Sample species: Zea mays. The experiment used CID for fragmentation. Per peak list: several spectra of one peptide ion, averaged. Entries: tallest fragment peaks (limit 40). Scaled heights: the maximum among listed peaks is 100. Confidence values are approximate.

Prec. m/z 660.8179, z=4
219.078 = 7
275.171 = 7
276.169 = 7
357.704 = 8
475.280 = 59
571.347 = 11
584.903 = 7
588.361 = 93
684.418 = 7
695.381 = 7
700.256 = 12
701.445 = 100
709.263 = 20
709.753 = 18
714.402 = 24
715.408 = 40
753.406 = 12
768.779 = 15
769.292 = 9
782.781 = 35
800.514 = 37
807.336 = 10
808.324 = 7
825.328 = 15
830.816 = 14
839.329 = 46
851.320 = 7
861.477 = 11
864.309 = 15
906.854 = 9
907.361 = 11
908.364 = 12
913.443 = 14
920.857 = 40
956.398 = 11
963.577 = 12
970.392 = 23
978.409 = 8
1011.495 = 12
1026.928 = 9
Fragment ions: 275.17: y2, 475.28: y4, 588.36: y5, 701.45: y6, 800.51: y7, 963.58: y8, 219.08: b2, 700.26: b6, 709.26: b12++, 782.78: b13++, 839.33: b14++, 920.86: b15++, 970.39: b16++, 1026.93: b17++, 571.35: y5-NH3, 684.42: y6-NH3, 830.82: b14-NH3++, 709.75: b12++ isotope
Sequence: M[Oxidation]ATHQDEDDDKDFIYVLLSLQK, highly likely
Theoretical neutral mass: 2639.2425 Da
Share of listed intensity explained: 67%
Protein's organism: Zea mays
Residues whose order the peaks leave open: M1-A2, T3-D6, E7-D12, S19-L20, Q21-K22